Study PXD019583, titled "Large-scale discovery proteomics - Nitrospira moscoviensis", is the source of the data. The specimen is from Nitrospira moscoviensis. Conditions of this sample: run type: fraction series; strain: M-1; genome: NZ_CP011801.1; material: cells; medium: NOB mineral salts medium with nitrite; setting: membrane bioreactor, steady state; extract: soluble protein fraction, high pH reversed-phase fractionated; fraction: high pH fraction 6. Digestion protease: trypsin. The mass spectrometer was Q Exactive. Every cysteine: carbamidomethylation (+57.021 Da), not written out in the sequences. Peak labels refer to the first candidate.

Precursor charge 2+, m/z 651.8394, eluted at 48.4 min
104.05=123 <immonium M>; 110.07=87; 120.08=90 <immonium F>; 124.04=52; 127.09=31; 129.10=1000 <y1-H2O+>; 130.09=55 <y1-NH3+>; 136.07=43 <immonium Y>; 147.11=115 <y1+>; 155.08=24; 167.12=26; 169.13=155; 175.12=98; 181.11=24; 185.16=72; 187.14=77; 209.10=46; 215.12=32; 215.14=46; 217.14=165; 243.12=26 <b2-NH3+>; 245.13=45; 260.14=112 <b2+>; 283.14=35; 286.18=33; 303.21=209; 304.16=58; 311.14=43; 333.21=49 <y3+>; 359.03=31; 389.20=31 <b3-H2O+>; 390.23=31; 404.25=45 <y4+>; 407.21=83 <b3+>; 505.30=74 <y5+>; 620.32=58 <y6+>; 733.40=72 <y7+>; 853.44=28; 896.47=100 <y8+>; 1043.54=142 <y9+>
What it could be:
1. MKFYLDTASVK, very high
Chemical formula: C60H95N13O17S
Matched intensity: 61%
Cleavages seen: 8 of 10
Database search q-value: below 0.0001
Taxon: Nitrospira moscoviensis
Order not shown by the fragments: M1-K2, S9-V10